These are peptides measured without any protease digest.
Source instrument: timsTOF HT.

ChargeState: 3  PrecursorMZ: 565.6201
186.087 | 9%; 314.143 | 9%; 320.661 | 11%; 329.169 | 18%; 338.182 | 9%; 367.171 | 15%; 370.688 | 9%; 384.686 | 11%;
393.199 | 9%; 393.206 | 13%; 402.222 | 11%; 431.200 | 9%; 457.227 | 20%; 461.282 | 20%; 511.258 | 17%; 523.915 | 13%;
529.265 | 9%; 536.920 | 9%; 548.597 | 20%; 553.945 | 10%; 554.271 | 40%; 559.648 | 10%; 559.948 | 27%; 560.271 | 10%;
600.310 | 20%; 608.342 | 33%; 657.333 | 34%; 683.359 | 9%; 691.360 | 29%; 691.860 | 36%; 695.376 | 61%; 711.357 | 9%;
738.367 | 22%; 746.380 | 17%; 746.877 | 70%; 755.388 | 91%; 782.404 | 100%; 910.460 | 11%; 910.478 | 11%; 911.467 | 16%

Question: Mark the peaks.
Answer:
608.342 y(5)
695.376 y(6)
782.404 y(7)
910.460 y(8)
691.360 y(12)^2
755.388 y(13)^2
186.087 b(2)
314.143 b(3)
529.265 b(5)
657.333 b(6)
329.169 b(6)^2
393.199 b(7)^2
457.227 b(8)^2
746.380 y(13)-18^2
746.877 y(13)-17^2
511.258 b(5)-18
320.661 b(6)-17^2
384.686 b(7)-17^2
559.948 precursor-17^3
691.860 y(12)^2 M+1

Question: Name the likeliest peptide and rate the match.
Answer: GQQKSQQQSSFSQVK
How sure: 0.99

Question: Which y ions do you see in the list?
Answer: y5, y6, y7, y8, y12 and y13.

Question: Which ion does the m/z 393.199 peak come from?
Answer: m/z: 393.199 | Ion: b(7)^2 | Description: the first 7 residues (GQQKSQQ), charge 2+